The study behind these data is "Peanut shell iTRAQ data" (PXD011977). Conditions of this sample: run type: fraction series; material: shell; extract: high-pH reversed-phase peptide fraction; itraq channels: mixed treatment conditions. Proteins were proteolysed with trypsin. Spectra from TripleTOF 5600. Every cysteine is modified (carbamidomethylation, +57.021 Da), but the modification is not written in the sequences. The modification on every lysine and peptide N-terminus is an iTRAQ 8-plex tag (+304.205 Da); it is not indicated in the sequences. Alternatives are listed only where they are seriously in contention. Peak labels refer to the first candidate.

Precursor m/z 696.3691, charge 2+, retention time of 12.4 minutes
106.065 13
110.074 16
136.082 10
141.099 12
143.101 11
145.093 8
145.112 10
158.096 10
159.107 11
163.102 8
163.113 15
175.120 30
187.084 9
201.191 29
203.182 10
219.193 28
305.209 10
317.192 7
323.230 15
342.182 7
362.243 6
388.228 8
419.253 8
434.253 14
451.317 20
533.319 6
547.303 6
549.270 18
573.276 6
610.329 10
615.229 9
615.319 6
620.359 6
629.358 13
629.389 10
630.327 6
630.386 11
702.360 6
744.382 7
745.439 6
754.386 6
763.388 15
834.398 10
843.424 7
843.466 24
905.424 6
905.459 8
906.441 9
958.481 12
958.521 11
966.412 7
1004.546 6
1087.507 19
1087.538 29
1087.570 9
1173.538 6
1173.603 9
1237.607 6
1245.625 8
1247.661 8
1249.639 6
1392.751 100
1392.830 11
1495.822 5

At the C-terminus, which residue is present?
Residue: arginine (R).

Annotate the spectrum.
  175.12 y1
  317.19 y3
  388.23 y4
  843.47 y9
  958.48 y10
  434.25 b1
  763.39 b4
  905.46 b6
  620.36 a3
  305.21 tag ion

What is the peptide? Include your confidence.
EDVDAAVAAAR, probability 0.99

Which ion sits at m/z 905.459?
m/z 905.459 = b6; the first 6 residues (EDVDAA), charge 1+.

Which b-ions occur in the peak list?
b1, b4 and b6.

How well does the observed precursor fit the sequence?
-8.8 ppm, based on a calculated m/z of 696.3752.